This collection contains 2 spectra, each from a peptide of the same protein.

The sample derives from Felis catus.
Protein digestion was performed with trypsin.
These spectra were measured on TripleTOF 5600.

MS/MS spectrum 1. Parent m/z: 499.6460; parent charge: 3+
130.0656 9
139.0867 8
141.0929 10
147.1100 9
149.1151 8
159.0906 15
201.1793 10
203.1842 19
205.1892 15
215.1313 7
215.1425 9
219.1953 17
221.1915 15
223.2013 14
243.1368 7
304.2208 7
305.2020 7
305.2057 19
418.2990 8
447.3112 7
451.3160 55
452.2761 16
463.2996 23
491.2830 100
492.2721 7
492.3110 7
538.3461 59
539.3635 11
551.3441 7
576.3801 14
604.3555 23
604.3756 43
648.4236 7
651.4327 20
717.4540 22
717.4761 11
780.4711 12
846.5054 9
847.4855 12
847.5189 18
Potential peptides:
* [iTRAQ8plex]-WLLELSK[iTRAQ8plex] (very high, 99%)
Annotated peaks:
159.09  imm. W
451.32  y(1)
463.30  a(1)
491.28  b(1)
538.35  y(2)
576.38  a(2)
604.38  b(2)
651.43  y(3)
717.45  b(3)
780.47  y(4)
846.51  b(4)

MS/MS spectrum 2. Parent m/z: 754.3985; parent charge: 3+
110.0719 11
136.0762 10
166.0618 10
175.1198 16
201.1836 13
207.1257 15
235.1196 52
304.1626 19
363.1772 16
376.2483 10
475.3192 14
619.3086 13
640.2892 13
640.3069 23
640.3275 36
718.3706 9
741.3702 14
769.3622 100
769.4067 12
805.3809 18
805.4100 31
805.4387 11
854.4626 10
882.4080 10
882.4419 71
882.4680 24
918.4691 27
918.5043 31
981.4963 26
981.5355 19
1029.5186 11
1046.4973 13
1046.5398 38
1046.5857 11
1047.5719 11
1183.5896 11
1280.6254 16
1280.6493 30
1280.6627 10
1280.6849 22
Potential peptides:
* [iTRAQ8plex]-GYDELVPHQISVVSEER (very high, 99%)
Annotated peaks:
110.07  imm. H
136.08  imm. Y
175.12  y(1)
207.13  int. PH-CO
235.12  int. PH
304.16  y(2)
363.18  int. PHQ
619.31  y(5)
640.33  b(3)
718.37  y(6)
741.37  a(4)
769.36  b(4)
805.41  y(7)
854.46  a(5)
882.44  b(5)
918.50  y(8)
981.54  b(6)
1029.52  y(9)-NH3
1046.54  y(9)
1183.59  y(10)
1280.66  y(11)

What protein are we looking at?
Glycogen debranching enzyme (AGL, A0ABI7YP35).